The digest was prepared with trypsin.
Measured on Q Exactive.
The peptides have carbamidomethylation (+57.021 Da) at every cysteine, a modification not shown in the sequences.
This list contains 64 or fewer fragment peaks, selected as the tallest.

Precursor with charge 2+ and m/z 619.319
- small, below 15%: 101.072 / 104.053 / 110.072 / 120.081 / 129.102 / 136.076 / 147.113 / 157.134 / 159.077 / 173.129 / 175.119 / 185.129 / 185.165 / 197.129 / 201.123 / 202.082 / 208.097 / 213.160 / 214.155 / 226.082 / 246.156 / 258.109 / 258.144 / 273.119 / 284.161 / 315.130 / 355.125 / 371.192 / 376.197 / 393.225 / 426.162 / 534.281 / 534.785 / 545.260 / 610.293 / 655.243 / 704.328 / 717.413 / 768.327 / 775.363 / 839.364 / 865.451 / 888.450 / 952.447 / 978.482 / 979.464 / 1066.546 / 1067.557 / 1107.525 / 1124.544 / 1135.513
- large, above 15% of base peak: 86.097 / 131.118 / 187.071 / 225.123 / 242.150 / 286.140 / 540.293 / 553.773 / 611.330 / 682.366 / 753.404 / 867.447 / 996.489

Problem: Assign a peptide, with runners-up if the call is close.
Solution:
1) LQENAAAFFAR (confidence 0.99)

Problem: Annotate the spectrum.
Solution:
- 86.10: L/I immonium
- 101.07: Q immonium
- 120.08: F immonium
- 175.12: y1
- 214.16: a2
- 225.12: b2-NH3
- 242.15: b2
- 246.16: y2
- 258.11: int QE
- 315.13: int ENA
- 371.19: b3
- 376.20: y3-NH3
- 393.23: y3
- 540.29: y4
- 553.77: y10-H2O²⁺
- 611.33: y5
- 682.37: y6
- 753.40: y7
- 867.45: y8
- 978.48: y9-H2O
- 979.46: y9-NH3
- 996.49: y9
- 1107.53: y10-NH3
- 1124.54: y10

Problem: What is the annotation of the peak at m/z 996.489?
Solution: The annotation at m/z 996.489 is y9, which stands for the last 9 residues (ENAAAFFAR), charge 1+.

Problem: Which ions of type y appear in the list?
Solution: y1, y2, y3, y4, y5, y6, y7, y8, y9 and y10.